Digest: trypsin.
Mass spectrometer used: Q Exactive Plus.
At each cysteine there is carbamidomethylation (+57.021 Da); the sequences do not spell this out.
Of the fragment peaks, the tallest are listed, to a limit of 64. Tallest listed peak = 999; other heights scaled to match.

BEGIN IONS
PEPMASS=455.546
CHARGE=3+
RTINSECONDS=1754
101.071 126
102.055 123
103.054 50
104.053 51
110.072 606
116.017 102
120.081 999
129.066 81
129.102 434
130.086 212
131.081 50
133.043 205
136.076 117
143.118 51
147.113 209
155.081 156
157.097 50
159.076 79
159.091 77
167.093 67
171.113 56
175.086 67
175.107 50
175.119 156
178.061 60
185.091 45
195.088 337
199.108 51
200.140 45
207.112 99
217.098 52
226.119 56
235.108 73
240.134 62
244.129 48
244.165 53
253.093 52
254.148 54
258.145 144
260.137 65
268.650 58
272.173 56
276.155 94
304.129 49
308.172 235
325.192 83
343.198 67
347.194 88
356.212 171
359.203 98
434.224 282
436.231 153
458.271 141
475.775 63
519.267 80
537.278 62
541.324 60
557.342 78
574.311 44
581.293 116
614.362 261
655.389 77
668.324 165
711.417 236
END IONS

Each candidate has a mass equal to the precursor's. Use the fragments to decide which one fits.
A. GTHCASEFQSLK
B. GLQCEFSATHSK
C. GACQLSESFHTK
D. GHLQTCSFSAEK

Result: D, GHLQTCSFSAEK. For the b and y ions, the match counts are 2 for A, 2 for B, 2 for C and 10 for D.

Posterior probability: 0.99
Peak labels: imm(Q) at 101.071, imm(E) at 102.055, imm(H) at 110.072, imm(F) at 120.081, y1-H2O+ at 129.102, y1-NH3+ at 130.086, int(SA-CO) at 131.081, imm(C(cam)) at 133.043, y1+ at 147.113, int(SA) at 159.076, a2+ at 167.093, b2+ at 195.088, int(SF-CO) at 207.112, int(SF-H2O) at 217.098, int(SF) at 235.108, y2-H2O+ at 258.145, b5-H2O++ at 260.137, y2+ at 276.155, b3+ at 308.172, int(LQT) at 343.198, y3+ at 347.194, y4+ at 434.224, b4+ at 436.231, b5-H2O+ at 519.267, b5+ at 537.278, y5+ at 581.293, y6+ at 668.324